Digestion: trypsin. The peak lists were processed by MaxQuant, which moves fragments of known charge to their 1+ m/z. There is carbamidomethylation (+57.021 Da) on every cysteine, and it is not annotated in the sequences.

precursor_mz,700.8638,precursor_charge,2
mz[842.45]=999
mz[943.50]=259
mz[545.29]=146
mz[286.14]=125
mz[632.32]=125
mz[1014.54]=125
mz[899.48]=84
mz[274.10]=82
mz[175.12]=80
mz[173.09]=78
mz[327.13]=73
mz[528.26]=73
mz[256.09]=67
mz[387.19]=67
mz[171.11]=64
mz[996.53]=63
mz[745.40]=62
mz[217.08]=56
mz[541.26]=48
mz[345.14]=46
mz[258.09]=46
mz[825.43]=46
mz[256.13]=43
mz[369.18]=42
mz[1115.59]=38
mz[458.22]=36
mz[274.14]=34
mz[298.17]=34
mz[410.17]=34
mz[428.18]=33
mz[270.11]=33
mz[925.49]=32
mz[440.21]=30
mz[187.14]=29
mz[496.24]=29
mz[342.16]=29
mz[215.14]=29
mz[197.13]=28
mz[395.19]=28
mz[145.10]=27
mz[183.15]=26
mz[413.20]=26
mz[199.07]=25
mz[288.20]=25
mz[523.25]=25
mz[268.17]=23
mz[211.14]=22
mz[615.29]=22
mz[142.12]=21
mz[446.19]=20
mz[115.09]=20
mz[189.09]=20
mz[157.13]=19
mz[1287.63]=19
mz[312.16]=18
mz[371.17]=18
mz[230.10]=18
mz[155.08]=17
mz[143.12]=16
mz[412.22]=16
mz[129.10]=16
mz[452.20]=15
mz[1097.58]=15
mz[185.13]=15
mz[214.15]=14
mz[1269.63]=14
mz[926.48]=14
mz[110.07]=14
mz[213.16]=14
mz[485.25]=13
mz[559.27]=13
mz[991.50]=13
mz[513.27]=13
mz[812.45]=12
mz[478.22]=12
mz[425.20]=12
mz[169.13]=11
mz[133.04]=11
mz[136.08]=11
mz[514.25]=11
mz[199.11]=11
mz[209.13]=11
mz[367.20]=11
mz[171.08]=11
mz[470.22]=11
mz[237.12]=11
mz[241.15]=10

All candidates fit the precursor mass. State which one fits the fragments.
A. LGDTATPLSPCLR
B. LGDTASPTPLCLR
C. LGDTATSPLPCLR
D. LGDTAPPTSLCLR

Best fit: A
b and y ions matched: 15 for A, 10 for B, 13 for C and 10 for D.

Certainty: confident, 99%
Annotation: 175.12: y1+ +R, 288.20: y2+ +L, 545.29: y4+ +PC, 632.32: y5+ +S, 745.40: y6+ +L, 842.45: y7+ +P, 943.50: y8+ +T, 1014.54: y9+ +A, 1115.59: y10+ +T, 1287.63: y12+ +GD, 171.11: b2+ +LG, 286.14: b3+ +D, 387.19: b4+ +T, 458.22: b5+ +A, 559.27: b6+ +T, 528.26: y4-NH3+, 615.29: y5-NH3+, 825.43: y7-NH3+, 925.49: y8-H2O+, 926.48: y8-NH3+, 996.53: y9-H2O+, 1097.58: y10-H2O+, 1269.63: y12-H2O+, 369.18: b4-H2O+, 440.21: b5-H2O+, 541.26: b6-H2O+, 143.12: a2+, 145.10: TA-CO internal, 155.08: TA-H2O internal, 173.09: TA internal, 183.15: PL-CO internal, 189.09: DT-CO internal, 199.07: DT-H2O internal, 199.11: TP internal, 211.14: PL internal, 217.08: DT internal, 230.10: PC-CO internal, 256.09: GDT-H2O internal, 256.13: TAT-H2O internal, 258.09: PC internal, 274.10: GDT internal, 274.14: TAT internal, 298.17: PLS internal, 345.14: GDTA internal, 133.04: imm. C(cam)